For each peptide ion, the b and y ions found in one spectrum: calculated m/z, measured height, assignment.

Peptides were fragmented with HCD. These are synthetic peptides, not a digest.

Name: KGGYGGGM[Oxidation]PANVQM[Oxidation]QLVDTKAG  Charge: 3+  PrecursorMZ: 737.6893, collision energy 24
-----
147.076 Th / 12 <y(2)>
186.124 Th / 4 <b(2)>
275.171 Th / 36 <y(3)>
362.658 Th / 24 <b(8)²⁺>
376.219 Th / 32 <y(4)>
406.208 Th / 4 <b(4)>
411.184 Th / 12 <b(9)²⁺>
446.703 Th / 36 <b(10)²⁺>
489.750 Th / 16 <y(9)²⁺>
491.246 Th / 80 <y(5)>
503.724 Th / 32 <b(11)²⁺>
553.258 Th / 92 <b(12)²⁺>
577.273 Th / 12 <b(7)>
590.314 Th / 52 <y(6)>
603.313 Th / 12 <y(11)²⁺>
617.288 Th / 20 <b(13)²⁺>
660.335 Th / 12 <y(12)²⁺>
690.805 Th / 36 <b(14)²⁺>
703.398 Th / 20 <y(7)>
724.308 Th / 100 <b(8)>
744.380 Th / 32 <y(14)²⁺>
754.835 Th / 40 <b(15)²⁺>
811.377 Th / 68 <b(16)²⁺>
831.457 Th / 20 <y(8)>
860.911 Th / 32 <b(17)²⁺>
892.398 Th / 24 <b(10)>
918.424 Th / 12 <b(18)²⁺>
968.948 Th / 16 <b(19)²⁺>
978.492 Th / 24 <y(9)>
1006.441 Th / 20 <b(11)>
1105.510 Th / 24 <b(12)>
1106.551 Th / 36 <y(10)>
1205.620 Th / 8 <y(11)>
1233.568 Th / 12 <b(13)>
1319.662 Th / 16 <y(12)>
-----

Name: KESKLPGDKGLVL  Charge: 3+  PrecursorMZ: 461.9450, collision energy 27
-----
132.102 Th / 93 <y(1)>
231.170 Th / 25 <y(2)>
258.145 Th / 5 <b(2)>
293.682 Th / 23 <b(5)²⁺>
342.208 Th / 5 <b(6)²⁺>
345.177 Th / 7 <b(3)>
399.740 Th / 100 <y(8)²⁺>
473.272 Th / 32 <b(4)>
492.280 Th / 5 <b(9)²⁺>
520.790 Th / 14 <b(10)²⁺>
563.845 Th / 20 <y(11)²⁺>
577.332 Th / 64 <b(11)²⁺>
586.356 Th / 45 <b(5)>
626.867 Th / 73 <b(12)²⁺>
628.366 Th / 23 <y(12)²⁺>
644.398 Th / 5 <y(6)>
701.419 Th / 16 <y(7)>
798.472 Th / 52 <y(8)>
855.457 Th / 2 <b(8)>
911.556 Th / 2 <y(9)>
-----

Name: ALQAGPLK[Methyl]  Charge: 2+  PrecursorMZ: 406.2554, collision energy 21
-----
161.128 Th / 7 <y(1)>
185.128 Th / 42 <b(2)>
214.647 Th / 1 <y(4)²⁺>
274.213 Th / 2 <y(2)>
313.187 Th / 21 <b(3)>
314.195 Th / 44 <y(6)²⁺>
370.737 Th / 16 <y(7)²⁺>
371.265 Th / 4 <y(3)>
384.224 Th / 8 <b(4)>
428.287 Th / 31 <y(4)>
441.246 Th / 1 <b(5)>
499.324 Th / 67 <y(5)>
627.382 Th / 100 <y(6)>
651.382 Th / 1 <b(7)>
740.466 Th / 1 <y(7)>
-----